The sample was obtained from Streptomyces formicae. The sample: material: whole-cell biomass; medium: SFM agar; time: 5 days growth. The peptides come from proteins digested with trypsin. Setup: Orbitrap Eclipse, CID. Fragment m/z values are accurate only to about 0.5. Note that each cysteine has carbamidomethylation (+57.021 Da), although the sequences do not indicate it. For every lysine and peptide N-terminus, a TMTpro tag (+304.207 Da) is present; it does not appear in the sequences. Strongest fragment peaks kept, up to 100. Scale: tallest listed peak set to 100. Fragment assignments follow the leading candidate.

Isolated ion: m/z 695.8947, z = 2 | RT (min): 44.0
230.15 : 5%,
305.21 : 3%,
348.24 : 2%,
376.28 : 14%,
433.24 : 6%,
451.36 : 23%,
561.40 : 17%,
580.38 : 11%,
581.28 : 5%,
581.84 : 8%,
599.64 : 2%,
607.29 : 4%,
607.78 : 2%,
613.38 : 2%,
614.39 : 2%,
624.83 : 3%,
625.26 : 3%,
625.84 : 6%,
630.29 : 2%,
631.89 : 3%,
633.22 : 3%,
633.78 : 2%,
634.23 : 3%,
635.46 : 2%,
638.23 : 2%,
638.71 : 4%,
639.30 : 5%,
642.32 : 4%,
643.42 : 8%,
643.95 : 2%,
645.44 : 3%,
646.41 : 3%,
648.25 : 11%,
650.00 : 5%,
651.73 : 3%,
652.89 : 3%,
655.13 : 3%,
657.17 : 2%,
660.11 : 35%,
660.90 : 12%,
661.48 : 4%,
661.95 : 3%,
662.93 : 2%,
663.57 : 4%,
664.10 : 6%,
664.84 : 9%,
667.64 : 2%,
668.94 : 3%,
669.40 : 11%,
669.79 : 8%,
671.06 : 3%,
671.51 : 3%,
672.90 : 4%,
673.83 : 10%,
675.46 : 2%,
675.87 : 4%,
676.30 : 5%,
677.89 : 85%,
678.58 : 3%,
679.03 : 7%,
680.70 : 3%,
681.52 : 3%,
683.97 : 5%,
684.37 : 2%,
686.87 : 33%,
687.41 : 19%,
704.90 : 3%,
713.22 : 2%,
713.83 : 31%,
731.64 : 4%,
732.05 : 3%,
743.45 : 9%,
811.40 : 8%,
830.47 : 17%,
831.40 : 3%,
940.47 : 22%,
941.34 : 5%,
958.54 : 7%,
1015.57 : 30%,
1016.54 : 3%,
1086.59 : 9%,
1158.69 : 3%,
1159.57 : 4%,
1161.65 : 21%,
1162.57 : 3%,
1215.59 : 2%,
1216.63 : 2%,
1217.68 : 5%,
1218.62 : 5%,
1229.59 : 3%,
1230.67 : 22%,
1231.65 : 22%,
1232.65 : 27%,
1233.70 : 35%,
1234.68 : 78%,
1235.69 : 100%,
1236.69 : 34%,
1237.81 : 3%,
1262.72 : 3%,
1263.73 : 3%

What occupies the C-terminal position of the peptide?
Lysine (K).

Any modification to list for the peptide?
Negative.

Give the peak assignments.
  348.24 a1+
  376.28 b1+
  451.36 y1+
  561.40 b3+
  580.38 y2+
  581.28 y2+ 13C
  630.29 b4-H2O+
  648.25 b4+
  686.87 parent-H2O++
  743.45 y3+
  811.40 b5+
  830.47 y4+
  831.40 y4+ 13C
  940.47 b6+
  941.34 b6+ 13C
  958.54 y5+
  1015.57 y6+
  1016.54 y6+ 13C

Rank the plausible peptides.
AGQSYEK
Chance of being right: 99%

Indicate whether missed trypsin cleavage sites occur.
None were missed.

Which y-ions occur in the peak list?
y1, y2, y3, y4, y5 and y6.

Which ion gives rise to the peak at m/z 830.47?
The annotation at m/z 830.47 is y4+, which stands for the last 4 residues (SYEK), charge 1+.